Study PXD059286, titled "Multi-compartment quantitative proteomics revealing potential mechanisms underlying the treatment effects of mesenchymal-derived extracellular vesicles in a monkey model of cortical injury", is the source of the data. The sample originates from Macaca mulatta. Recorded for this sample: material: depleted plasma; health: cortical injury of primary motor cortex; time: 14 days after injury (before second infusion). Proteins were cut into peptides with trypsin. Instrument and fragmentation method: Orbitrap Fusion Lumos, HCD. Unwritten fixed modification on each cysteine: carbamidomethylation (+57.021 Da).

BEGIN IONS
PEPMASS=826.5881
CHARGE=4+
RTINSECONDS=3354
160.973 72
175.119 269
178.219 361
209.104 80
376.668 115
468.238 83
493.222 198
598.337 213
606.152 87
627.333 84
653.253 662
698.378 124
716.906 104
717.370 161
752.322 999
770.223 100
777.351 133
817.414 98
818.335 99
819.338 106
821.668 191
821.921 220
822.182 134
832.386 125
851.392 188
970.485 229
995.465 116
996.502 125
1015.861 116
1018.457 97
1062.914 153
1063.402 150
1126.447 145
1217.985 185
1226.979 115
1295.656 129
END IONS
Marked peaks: {"175.119": "y1+ +R", "493.222": "y4+ +SCA", "653.253": "y5+ +C", "752.322": "y6+ +V", "376.668": "y6++", "851.392": "y7+ +V", "717.370": "b6+", "832.386": "b7+ +N(deam)", "1018.457": "b9+ +GE", "1126.447": "b18++", "1226.979": "b20++ +NS", "818.335": "b20+++", "1217.985": "b20-H2O++"}
Proposed sequence: KLCSLDN(deam)GECDQFCHEEQNSVVCSCAR
Est. probability: 85%
Formula: C129H203N41O51S5 | Calculated monoisotopic mass: 3302.3155 Da | Precursor mass error: +2.4 ppm | Bonds covered: 9 of 26 | Neutral mass: 3302.323 Da